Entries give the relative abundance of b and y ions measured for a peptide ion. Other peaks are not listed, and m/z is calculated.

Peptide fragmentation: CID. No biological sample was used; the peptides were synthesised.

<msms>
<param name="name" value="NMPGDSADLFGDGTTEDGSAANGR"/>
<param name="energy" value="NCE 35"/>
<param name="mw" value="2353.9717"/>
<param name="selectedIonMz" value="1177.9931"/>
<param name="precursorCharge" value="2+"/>
<productMz>417.220 488.258 632.311 747.338 788.288 876.381 901.372 920.901 977.428 978.414 1006.925 1048.440 1055.451 1078.476 1120.972 1135.497 1220.489 1250.524 1307.546 1378.558 1454.614 1479.606 1567.698 1608.648 1682.725 1723.675 1753.762 1840.794</productMz>
<i>2 2 12 5 1 3 4 1 6 1 2 7 100 2 6 17 4 3 22 1 15 2 7 2 5 4 1 3</i>
<ion>"y4" "y5" "y7" "y8" "b8" "y9" "b9" "y19^2" "y10" "y20^2" "y21^2" "b10" "y22^2" "y11" "y23^2" "y12" "b12" "y13" "y14" "b14" "y15" "b15" "y16" "b16" "y17" "b17" "y18" "y19"</ion>
</msms>

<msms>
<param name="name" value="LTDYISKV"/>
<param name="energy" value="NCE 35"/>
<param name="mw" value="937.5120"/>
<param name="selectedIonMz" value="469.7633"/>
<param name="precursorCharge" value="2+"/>
<productMz>215.139 246.181 330.166 333.213 411.224 413.221 446.297 493.229 606.313 609.361 693.345 724.388 821.440 825.435</productMz>
<i>34 7 10 23 27 4 36 12 21 18 12 100 30 17</i>
<ion>"b2" "y2" "b3" "y3" "b7^2" "y7^2" "y4" "b4" "b5" "y5" "b6" "y6" "b7" "y7"</ion>
</msms>

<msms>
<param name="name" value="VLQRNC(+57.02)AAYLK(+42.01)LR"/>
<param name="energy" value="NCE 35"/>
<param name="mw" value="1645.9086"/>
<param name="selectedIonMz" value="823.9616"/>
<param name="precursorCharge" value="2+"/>
<productMz>288.203 341.218 457.237 458.309 497.319 538.769 571.393 575.805 595.311 611.362 653.856 680.364 717.885 734.456 736.906 771.393 774.427 805.493 842.430 876.530 913.467 1036.561 1076.531 1150.604 1189.615 1306.705 1359.720 1434.763 1472.804</productMz>
<i>10 3 2 19 14 4 25 6 3 12 11 10 15 49 6 15 12 100 15 39 31 55 35 74 36 2 34 1 47</i>
<ion>"y2" "b3" "b8^2" "y3" "b4" "b9^2" "y4" "y9^2" "b10^2" "b5" "y10^2" "b11^2" "y11^2" "y5" "b12^2" "b6" "y12^2" "y6" "b7" "y7" "b8" "y8" "b9" "y9" "b10" "y10" "b11" "y11" "b12"</ion>
</msms>

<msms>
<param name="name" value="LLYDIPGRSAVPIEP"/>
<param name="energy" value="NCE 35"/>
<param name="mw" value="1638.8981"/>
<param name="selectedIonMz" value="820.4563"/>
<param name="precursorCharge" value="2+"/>
<productMz>455.250 505.266 554.318 618.350 698.403 707.372 762.925 763.914 772.424 1022.563 1086.594 1185.663 1395.799</productMz>
<i>50 2 2 8 1 1 32 19 1 15 4 100 4</i>
<ion>"y4" "b4" "y5" "b5" "b13^2" "y13^2" "b14^2" "y14^2" "b7" "y10" "b10" "b11" "b13"</ion>
</msms>

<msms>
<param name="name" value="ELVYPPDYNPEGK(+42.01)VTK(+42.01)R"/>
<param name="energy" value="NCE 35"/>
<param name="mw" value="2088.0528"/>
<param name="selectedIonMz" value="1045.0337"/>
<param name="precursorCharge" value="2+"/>
<productMz>446.272 505.266 545.341 744.378 772.468 792.904 874.436 923.970 977.461 998.563 1091.504 1112.606 1275.669 1487.749 1584.802 1643.795</productMz>
<i>1 1 1 1 2 100 28 2 2 8 2 4 3 3 17 1</i>
<ion>"y3" "b4" "y4" "y12^2" "y6" "y13^2" "y14^2" "y15^2" "b8" "y8" "b9" "y9" "y10" "y12" "y13" "b14"</ion>
</msms>

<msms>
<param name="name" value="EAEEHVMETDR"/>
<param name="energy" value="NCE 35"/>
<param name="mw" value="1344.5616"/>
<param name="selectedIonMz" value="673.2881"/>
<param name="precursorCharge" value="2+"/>
<productMz>391.194 444.206 508.727 520.236 573.248 596.231 608.767 651.277 695.299 750.345 826.340 887.404 955.383 1016.447 1171.457</productMz>
<i>25 20 15 30 20 20 30 100 35 70 10 50 15 15 15</i>
<ion>"y3" "y7^2" "y8^2" "y4" "y9^2" "b5" "y10^2" "y5" "b6" "y6" "b7" "y7" "b8" "y8" "b10"</ion>
</msms>

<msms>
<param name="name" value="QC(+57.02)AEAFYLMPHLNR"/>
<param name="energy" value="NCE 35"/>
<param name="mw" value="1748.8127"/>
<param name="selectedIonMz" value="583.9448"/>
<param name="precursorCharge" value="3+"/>
<productMz>175.119 270.156 289.162 318.682 360.134 384.203 402.246 440.745 489.176 522.276 539.305 560.213 595.811 631.329 636.358 674.794 695.850 707.282 731.336 767.398 788.358 811.384 870.345 880.482 983.429 1114.470</productMz>
<i>3 16 7 45 3 34 9 19 2 97 10 9 43 79 100 2 31 2 62 21 3 5 9 9 14 3</i>
<ion>"y1" "y4^2" "y2" "y5^2" "b3" "y6^2" "y3" "y7^2" "b4" "y8^2" "y4" "b5" "y9^2" "y10^2" "y5" "b11^2" "y11^2" "b6" "b12^2" "y6" "b13^2" "y13^2" "b7" "y7" "b8" "b9"</ion>
</msms>

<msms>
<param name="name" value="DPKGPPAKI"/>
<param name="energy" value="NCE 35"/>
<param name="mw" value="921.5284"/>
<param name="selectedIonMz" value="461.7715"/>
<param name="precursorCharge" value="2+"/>
<productMz>355.732 396.224 404.258 582.361 663.346</productMz>
<i>4 3 100 4 3</i>
<ion>"y7^2" "b8^2" "y8^2" "y6" "b7"</ion>
</msms>

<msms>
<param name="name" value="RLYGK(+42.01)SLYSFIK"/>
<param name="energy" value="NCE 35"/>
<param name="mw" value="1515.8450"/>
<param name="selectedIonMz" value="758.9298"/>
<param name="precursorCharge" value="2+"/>
<productMz>260.197 270.192 374.211 407.265 430.753 433.256 490.277 494.297 512.285 555.801 624.337 629.335 657.361 660.383 680.879 685.877 747.415 770.445 857.477 860.499 1023.562 1027.582 1084.604 1110.594 1247.667 1257.663 1360.751 1370.747</productMz>
<i>10 1 1 11 4 5 3 18 7 10 2 5 11 19 3 4 13 2 8 47 44 1 4 42 3 100 5 75</i>
<ion>"y2" "b2" "b6^2" "y3" "b7^2" "b3" "b4" "y4" "b8^2" "b9^2" "y10^2" "b10^2" "y5" "b5" "y11^2" "b11^2" "b6" "y6" "y7" "b7" "b8" "y8" "y9" "b9" "y10" "b10" "y11" "b11"</ion>
</msms>

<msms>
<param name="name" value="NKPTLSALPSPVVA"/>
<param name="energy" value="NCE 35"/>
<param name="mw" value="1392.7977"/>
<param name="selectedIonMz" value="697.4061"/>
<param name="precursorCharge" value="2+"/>
<productMz>243.145 385.245 441.246 472.277 553.814 554.330 569.329 603.348 640.385 641.362 652.882 682.413 712.399 753.451 825.483 840.483 922.536 953.567 1009.568 1151.667 1205.689</productMz>
<i>3 11 1 2 2 12 73 14 3 12 40 15 16 4 100 13 3 1 18 23 15</i>
<ion>"b2" "y4" "b4" "y5" "b11^2" "b5" "y6" "b12^2" "y13^2" "b6" "b13^2" "y7" "b7" "y8" "b8" "y9" "b9" "y10" "b10" "y12" "b12"</ion>
</msms>

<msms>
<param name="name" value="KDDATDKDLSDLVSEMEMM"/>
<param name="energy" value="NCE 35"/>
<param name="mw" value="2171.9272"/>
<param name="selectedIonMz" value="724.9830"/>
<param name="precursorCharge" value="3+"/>
<productMz>281.099 410.141 501.741 541.182 545.257 602.770 646.268 659.312 670.224 708.846 752.362 757.257 816.884 856.325 872.378 882.404 946.925 965.410 969.409 1002.474 1012.445 1022.923 1171.468 1284.552</productMz>
<i>5 1 2 4 2 3 2 8 3 44 3 11 16 2 2 17 100 1 1 1 92 2 3 2</i>
<ion>"y2" "y3" "b9^2" "y4" "b10^2" "b11^2" "b6" "b12^2" "y5" "b13^2" "b14^2" "y6" "b15^2" "y7" "y15^2" "b16^2" "b17^2" "y17^2" "y8" "b9" "b18^2" "y18^2" "y10" "y11"</ion>
</msms>

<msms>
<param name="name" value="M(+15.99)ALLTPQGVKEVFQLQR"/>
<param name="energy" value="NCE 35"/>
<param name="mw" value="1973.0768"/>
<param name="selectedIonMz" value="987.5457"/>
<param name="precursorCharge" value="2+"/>
<productMz>332.164 528.299 544.320 546.296 691.389 714.902 715.889 765.425 790.457 821.967 878.509 900.490 914.028 919.500 927.497 1047.595 1146.663 1184.634 1203.684 1283.703 1428.796 1430.771 1529.844 1642.927</productMz>
<i>5 5 3 3 14 22 11 19 11 11 14 3 5 16 3 16 5 3 11 5 100 5 22 8</i>
<ion>"b3" "b10^2" "y4" "b5" "y5" "y12^2" "b13^2" "y13^2" "y6" "y14^2" "y15^2" "b16^2" "y16^2" "y7" "b9" "y8" "y9" "b11" "y10" "b12" "y12" "b13" "y13" "y14"</ion>
</msms>